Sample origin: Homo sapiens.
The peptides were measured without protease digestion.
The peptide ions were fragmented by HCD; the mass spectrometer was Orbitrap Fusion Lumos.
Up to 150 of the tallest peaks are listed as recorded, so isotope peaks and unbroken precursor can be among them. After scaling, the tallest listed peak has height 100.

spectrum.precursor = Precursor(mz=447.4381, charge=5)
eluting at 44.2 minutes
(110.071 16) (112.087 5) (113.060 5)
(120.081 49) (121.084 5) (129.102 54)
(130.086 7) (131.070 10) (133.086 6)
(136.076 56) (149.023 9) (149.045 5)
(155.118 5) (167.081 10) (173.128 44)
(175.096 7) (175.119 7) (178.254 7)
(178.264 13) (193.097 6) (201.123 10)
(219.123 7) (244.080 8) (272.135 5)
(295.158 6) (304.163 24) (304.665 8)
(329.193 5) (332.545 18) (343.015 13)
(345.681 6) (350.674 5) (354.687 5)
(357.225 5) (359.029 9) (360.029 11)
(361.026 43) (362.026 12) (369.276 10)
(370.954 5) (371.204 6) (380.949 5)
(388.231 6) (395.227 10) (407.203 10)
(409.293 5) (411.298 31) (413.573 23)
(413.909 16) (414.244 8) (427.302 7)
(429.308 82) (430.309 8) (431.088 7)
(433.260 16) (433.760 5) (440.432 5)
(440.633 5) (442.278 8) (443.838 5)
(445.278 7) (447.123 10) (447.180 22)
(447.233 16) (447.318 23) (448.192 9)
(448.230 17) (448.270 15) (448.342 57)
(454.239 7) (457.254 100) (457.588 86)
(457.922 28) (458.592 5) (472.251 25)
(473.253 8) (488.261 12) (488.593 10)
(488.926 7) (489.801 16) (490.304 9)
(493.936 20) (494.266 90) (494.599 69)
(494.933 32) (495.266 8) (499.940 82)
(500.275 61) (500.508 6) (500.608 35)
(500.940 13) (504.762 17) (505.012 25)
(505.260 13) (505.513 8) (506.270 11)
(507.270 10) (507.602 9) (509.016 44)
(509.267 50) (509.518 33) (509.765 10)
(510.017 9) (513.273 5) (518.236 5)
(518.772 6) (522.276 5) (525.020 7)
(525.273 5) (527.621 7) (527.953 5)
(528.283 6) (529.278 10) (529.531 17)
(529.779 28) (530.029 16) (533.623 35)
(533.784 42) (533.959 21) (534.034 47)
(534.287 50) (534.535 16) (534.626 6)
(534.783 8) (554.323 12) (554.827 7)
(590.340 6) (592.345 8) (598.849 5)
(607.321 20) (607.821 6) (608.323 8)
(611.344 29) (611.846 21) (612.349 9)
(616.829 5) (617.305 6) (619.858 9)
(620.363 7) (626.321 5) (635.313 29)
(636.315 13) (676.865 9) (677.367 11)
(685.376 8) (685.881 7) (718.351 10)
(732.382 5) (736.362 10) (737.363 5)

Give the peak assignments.
- y1 +R, 175.119
- y3 +GP, 329.193
- y4 +L, 442.278
- y8^3, 332.545
- y10^2 +NE, 619.858
- y10^3, 413.573
- y11^2 +M, 685.376
- y11^3, 457.254
- y12^3 +Q, 499.940
- y13^3 +T, 533.623
- y15^3 +DY, 626.321
- b2 +TV, 201.123
- b3 +R, 357.225
- b4 +D, 472.251
- b5 +Y, 635.313
- b6 +T, 736.362
- y7-NH3^2, 433.260
- y8-NH3^2, 489.801
- y9-NH3^2, 554.323
- y10-NH3^2, 611.344
- y11-NH3^2, 676.865
- b4-H2O, 454.239
- b5-H2O, 617.305
- b6-H2O, 718.351
- a2, 173.128
- a5, 607.321
- parent-H2O^5, 443.838
- int. VRD, 371.204
- imm(R-NH3), 112.087
- imm(Y), 136.076
- y10^3 iso1, 413.909
- y10^3 iso2, 414.244
- y7-NH3^2 iso1, 433.760
- y11^3 iso1, 457.588
- y11^3 iso2, 457.922
- b4 iso1, 473.253
- y8-NH3^2 iso1, 490.304
- y12^3 iso1, 500.275
- y12^3 iso2, 500.608
- y12^3 iso3, 500.940
- y13^3 iso1, 533.959
- y9-NH3^2 iso1, 554.827
- a5 iso1, 608.323
- y10-NH3^2 iso1, 611.846
- y10-NH3^2 iso2, 612.349
- y10^2 iso1, 620.363
- b5 iso1, 636.315
- y11-NH3^2 iso1, 677.367
- y11^2 iso1, 685.881
- b6 iso1, 737.363

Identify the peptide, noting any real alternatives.
TVRDYTQMNELQRRLGPR (confidence 0.99)

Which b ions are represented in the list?
b2, b3, b4, b5 and b6.

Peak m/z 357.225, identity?
For m/z 357.225, the assignment is b3: the first 3 residues (TVR), charge 1+.

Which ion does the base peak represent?
The m/z 457.254 peak is y11^3, meaning the last 11 residues (MNELQRRLGPR), charge 3+.

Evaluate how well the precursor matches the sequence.
Calculation gives m/z 447.4382, hence an error of -0.2 ppm.